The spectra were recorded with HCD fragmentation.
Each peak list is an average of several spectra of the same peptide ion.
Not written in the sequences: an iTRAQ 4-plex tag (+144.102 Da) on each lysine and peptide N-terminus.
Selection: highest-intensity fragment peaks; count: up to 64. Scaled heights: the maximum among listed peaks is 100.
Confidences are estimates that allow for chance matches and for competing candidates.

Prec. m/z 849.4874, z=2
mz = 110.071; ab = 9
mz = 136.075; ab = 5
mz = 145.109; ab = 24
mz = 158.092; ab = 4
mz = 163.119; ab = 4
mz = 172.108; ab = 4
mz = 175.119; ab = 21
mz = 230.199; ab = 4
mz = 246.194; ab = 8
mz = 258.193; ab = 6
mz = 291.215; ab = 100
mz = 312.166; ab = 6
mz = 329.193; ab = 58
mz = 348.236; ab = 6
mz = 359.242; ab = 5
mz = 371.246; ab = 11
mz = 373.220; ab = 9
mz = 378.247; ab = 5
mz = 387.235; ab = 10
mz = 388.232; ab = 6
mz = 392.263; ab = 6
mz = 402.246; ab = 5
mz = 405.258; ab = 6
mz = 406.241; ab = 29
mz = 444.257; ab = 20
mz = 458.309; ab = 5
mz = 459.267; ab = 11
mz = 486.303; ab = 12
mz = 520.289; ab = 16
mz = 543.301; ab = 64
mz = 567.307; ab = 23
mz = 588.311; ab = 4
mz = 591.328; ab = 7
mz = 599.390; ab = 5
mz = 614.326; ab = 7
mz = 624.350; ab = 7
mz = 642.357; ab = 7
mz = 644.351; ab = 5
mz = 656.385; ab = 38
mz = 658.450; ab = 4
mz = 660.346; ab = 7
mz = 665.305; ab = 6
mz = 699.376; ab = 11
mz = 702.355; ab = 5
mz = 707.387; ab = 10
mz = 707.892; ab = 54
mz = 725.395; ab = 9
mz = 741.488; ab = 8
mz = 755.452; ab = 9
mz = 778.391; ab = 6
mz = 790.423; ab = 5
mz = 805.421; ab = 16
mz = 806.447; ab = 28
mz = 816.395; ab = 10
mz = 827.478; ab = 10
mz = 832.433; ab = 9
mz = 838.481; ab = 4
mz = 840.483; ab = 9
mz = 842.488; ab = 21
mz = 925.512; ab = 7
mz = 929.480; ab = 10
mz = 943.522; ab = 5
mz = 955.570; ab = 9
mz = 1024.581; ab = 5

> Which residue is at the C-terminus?
Residue: lysine (K).

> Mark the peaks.
110.071 Imm-H; 145.109 whole tag; 230.199 a1; 258.193 b1; 291.215 y1; 359.242 a2; 387.235 b2; 388.232 y2-H2O; 406.241 y2; 444.257 b3; 543.301 y3; 624.350 b5-H2O; 642.357 b5; 656.385 y4; 725.395 b6-H2O; 755.452 y5; 838.481 b7-H2O; 840.483 prec-H2O++; 842.488 y6; 925.512 b8-H2O; 943.522 b8; 955.570 y7; 1024.581 b9-H2O

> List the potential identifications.
LEGPTTLSVLHDK [very strong, 99%]